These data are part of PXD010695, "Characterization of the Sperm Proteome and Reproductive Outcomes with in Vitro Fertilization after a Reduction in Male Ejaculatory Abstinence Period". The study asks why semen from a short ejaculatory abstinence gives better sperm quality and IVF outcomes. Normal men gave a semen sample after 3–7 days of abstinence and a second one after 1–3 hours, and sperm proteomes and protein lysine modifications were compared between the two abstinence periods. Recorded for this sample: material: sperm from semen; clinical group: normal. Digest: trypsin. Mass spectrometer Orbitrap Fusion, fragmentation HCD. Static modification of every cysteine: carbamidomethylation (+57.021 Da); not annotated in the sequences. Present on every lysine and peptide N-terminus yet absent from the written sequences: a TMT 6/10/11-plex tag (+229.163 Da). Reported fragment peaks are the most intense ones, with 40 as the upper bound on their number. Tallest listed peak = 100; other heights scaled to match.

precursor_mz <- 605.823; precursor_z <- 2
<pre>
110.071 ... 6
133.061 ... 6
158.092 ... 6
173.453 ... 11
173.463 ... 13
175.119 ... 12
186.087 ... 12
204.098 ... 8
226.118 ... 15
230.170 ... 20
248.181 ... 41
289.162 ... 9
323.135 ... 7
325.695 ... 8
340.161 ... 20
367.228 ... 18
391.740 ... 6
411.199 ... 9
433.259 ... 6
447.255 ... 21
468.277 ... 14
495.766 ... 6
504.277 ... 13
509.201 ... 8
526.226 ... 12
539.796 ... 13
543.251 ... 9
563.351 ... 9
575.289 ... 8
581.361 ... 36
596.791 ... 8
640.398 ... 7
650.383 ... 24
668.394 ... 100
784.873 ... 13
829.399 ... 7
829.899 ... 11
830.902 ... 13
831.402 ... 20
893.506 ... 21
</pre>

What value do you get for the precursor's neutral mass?
(m/z − 1.00728) × 2 = 1209.631 Da.

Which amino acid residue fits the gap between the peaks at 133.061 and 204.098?
The peaks are 71.037 apart, matching alanine (A) with residue mass 71.037.

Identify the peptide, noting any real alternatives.
HTLSPQNAN (confidence 0.99)

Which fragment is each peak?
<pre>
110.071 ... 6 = Imm-H
133.061 ... 6 = y_1
158.092 ... 6 = unassigned
173.453 ... 11 = unassigned
173.463 ... 13 = unassigned
175.119 ... 12 = unassigned
186.087 ... 12 = y_2-18
204.098 ... 8 = y_2
226.118 ... 15 = PQ internal
230.170 ... 20 = tag ion
248.181 ... 41 = unassigned
289.162 ... 9 = unassigned
323.135 ... 7 = unassigned
325.695 ... 8 = b_4-18^2
340.161 ... 20 = PQN internal
367.228 ... 18 = b_1
391.740 ... 6 = unassigned
411.199 ... 9 = PQNA internal
433.259 ... 6 = unassigned
447.255 ... 21 = b_6^2
468.277 ... 14 = b_2
495.766 ... 6 = b_7-17^2
504.277 ... 13 = b_7^2
509.201 ... 8 = unassigned
526.226 ... 12 = y_5-17
539.796 ... 13 = b_8^2
543.251 ... 9 = y_5
563.351 ... 9 = b_3-18
575.289 ... 8 = unassigned
581.361 ... 36 = b_3
596.791 ... 8 = unassigned
640.398 ... 7 = a_4
650.383 ... 24 = b_4-18
668.394 ... 100 = b_4
784.873 ... 13 = unassigned
829.399 ... 7 = unassigned
829.899 ... 11 = unassigned
830.902 ... 13 = unassigned
831.402 ... 20 = unassigned
893.506 ... 21 = b_6
</pre>

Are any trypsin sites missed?
No site was missed.

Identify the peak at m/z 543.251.
mz=543.251; ion=y_5; description=the last 5 residues (PQNAN), charge 1+

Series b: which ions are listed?
b1, b2, b3, b4, b6, b7 and b8.

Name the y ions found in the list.
y1, y2 and y5.